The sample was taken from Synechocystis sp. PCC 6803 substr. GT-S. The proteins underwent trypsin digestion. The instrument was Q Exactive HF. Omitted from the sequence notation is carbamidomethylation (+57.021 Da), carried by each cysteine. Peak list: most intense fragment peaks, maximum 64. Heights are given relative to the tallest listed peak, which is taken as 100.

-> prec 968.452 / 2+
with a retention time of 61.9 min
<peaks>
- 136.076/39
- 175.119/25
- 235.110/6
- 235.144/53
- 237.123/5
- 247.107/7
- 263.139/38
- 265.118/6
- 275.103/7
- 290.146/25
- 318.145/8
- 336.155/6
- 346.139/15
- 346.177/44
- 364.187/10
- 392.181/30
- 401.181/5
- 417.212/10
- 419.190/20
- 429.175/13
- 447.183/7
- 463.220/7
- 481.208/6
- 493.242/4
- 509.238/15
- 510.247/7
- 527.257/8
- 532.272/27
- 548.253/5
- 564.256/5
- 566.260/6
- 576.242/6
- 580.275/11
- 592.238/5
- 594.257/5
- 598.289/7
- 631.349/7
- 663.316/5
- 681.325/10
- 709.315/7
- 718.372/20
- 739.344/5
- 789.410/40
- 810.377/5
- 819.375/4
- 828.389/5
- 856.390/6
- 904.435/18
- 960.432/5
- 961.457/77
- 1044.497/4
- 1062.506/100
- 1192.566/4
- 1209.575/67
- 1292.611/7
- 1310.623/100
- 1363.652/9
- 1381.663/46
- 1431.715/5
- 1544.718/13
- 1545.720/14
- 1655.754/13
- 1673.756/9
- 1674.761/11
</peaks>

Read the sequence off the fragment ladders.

Precursor m/z = 968.452, charge = 2+, neutral mass = 1934.889 Da.

y ladder as read from the C-terminus, with water plus a proton (19.018) as the base:
y1 175.119: +156.101 = R
y2 290.146: +115.027 = D
y3 419.190: +129.044 = E
y4 532.272: +113.082 = L/I
y6 718.372: +186.100 = possibly S + V (order not shown)
y7 789.410: +71.038 = A
y8 904.435: +115.025 = D
y9 961.457: +57.022 = G
y10 1062.506: +101.049 = T
y11 1209.575: +147.069 = F
y12 1310.623: +101.048 = T
y13 1381.663: +71.040 = A
y14 1544.718: +163.055 = Y
y15 1673.756: +129.038 = a mass that would fit E
The whole peptide (MH+) lies 262.14 above the last y ion, matching possibly V + Y (order not shown)

b series (read from the N-terminus; start 1.007, a proton):
b2 263.139: +262.132 = possibly V + Y (order not shown)
b3 392.181: +129.042 = a mass that would fit E

From these steps alone: [262.132][129.042]YATFTGDA[186.100]LEDR. L = Leu or Ile.

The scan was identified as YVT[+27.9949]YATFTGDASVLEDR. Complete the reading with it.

262.132 Da is YV, whose residues add up to 262.132.
129.042 Da is T[+27.9949], whose residues add up to 129.043.
186.100 Da is SV, whose residues add up to 186.100.
The peptide's calculated mass is 1934.890 Da.

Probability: 0.90
Peak labels: 136.076 [immonium Y], 175.119 [y1], 235.110 [internal YA], 235.144 [a2], 263.139 [b2], 290.146 [y2], 318.145 [internal YAT-H2O], 336.155 [internal YAT], 364.187 [a3], 392.181 [b3], 401.181 [y3-H2O], 419.190 [y3], 463.220 [internal VT[+27.9949]YA], 532.272 [y4], 709.315 [b6-H2O], 718.372 [y6], 789.410 [y7], 856.390 [b7-H2O], 904.435 [y8], 961.457 [y9], 1044.497 [y10-H2O], 1062.506 [y10], 1209.575 [y11], 1292.611 [y12-H2O], 1310.623 [y12], 1363.652 [y13-H2O], 1381.663 [y13], 1544.718 [y14], 1545.720 [y14 M+1], 1655.754 [y15-H2O], 1673.756 [y15], 1674.761 [y15 M+1]